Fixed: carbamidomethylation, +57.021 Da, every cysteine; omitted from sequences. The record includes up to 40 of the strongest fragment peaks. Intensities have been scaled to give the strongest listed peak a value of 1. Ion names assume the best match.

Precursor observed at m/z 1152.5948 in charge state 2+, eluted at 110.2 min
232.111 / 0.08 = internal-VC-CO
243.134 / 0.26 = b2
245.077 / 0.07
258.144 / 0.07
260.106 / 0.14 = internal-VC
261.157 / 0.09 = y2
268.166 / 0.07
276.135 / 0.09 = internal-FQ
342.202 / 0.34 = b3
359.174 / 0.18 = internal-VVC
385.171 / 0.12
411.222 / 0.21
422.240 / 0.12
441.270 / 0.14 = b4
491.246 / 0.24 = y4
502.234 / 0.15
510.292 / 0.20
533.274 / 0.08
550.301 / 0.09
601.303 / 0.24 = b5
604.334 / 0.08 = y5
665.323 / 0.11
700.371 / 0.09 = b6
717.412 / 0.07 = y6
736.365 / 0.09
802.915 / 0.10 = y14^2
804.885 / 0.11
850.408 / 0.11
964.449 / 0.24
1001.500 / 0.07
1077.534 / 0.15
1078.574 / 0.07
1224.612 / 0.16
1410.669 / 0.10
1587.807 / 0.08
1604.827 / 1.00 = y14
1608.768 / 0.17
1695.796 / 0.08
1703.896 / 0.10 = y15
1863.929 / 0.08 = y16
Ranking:
1) LEVVCVPTSFQAQQLITENK [90%]
Modifications: only the fixed ones
Formula: C101H166N26O33S
Calculated mass: 2303.1831 Da
Share of listed intensity explained: 55%
Bonds covered: 9 of 19
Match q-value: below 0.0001
Protein: Ribose-5-phosphate isomerase (NEMVEDRAFT_v1g247895, A7SX61)
Position in protein: 47-66
Order not fixed by the main ion series: L1-E2, P7-Q14, T17-E18, N19-K20

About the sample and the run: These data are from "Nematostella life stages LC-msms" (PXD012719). Taxonomy: Nematostella vectensis. Digestion enzyme: trypsin. Spectra from Q Exactive, fragmentation method HCD.